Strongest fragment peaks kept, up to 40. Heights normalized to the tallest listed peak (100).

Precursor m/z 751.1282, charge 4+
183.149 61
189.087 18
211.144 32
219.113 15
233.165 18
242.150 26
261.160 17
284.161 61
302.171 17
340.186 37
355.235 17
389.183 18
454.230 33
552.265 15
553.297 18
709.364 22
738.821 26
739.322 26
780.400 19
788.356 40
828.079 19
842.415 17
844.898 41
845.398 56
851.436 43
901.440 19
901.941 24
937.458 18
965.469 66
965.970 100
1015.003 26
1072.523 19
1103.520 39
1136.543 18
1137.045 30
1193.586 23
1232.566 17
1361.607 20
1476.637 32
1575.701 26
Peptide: STIFAPLENVGAIIVDEEHDAAYKQDR
Chance of being right: 0.99
Alternatives: none close
Precursor mass error: +0.3 ppm
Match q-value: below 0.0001
Protein: Replication restart protein PriA (priA, Q8KD67)
Protein's organism: Chlorobaculum tepidum
Measured neutral mass: 3000.484 Da
Peak identities:
709.364: y_5
780.400: y_6
851.436: y_7
1103.520: y_9
552.265: y_9²⁺
1232.566: y_10
1361.607: y_11
1476.637: y_12
738.821: y_12²⁺
1575.701: y_13
788.356: y_13²⁺
844.898: y_14²⁺
901.440: y_15²⁺
965.469: y_17²⁺
1015.003: y_18²⁺
1136.543: y_20²⁺
828.079: y_22³⁺
189.087: b_2
302.171: b_3
284.161: b_3-H2O
183.149: int(PL-CO)
211.144: int(PL)
219.113: int(FA)
233.165: int(IF-CO)
242.150: int(GAI)
261.160: int(IF)
340.186: int(PLE)
355.235: int(GAII)
454.230: int(PLEN)
553.297: int(PLENV)
739.322: y_12²⁺+i
845.398: y_14²⁺+i
901.941: y_15²⁺+i
965.970: y_17²⁺+i
1137.045: y_20²⁺+i

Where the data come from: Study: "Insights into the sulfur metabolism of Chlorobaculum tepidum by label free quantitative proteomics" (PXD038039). The specimen is from Chlorobaculum tepidum TLS. The sample: material: whole cell lysate; time: 40 hours post incubation. The proteins were cleaved with trypsin. The experiment used HCD for fragmentation.